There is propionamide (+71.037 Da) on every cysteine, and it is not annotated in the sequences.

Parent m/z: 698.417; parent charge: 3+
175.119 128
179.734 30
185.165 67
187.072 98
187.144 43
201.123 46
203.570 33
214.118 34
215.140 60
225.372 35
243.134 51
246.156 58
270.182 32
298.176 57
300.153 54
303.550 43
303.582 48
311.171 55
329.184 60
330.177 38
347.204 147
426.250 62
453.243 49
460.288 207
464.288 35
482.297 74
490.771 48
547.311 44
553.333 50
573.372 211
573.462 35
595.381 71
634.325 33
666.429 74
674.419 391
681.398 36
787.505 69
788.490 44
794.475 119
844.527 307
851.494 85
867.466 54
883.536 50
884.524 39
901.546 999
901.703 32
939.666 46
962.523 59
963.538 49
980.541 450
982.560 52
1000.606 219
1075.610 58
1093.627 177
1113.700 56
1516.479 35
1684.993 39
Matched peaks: y9 901.55, b10 980.54, y6 674.42, y8 844.53, y10 1000.61, y5 573.37, y4 460.29, b11 1093.63, y3 347.20, y1 175.12, b8 794.48, int(GE) 187.07, b9 851.49, b5 482.30, b6 595.38, y7 787.51, int(LT) 215.14, int(GGLT) 329.18, b10-H2O 962.52, b11-H2O 1075.61, y2 246.16, b3 298.18, y11 1113.70, int(GEL) 300.15, int(EL) 243.13, y9-H2O 883.54, int(PSLALA) 553.33, int(SL) 201.12, int(LT-CO) 187.14, y9-NH3 884.52, y3-NH3 330.18, b5-H2O 464.29, int(VGG) 214.12, a3 270.18
Call: LPSLALAQGELVGGLTLLTAR
Certainty: almost certain, 98%
PTMs: none
Molecular formula: C94H165N25O28
Calculated mass: 2092.2256 Da
Intensity explained: 82%
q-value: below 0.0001
Protein match: Large ribosomal subunit protein uL10m (MRPL10, Q3MHY7)
Location: 197-217
Precursor neutral mass: 2092.229 Da
Stretches of unproven order: L1-S3, L4-A5, A7-Q8

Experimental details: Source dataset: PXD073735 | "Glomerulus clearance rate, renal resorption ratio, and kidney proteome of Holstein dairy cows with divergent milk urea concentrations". The sample material stems from Bos taurus. Experimental condition: strain: German Holstein; material: kidney cortex and medulla; medium: total mixed ration, 15% crude protein. Peptides were generated by digestion with trypsin. The instrument used was Q Exactive HF.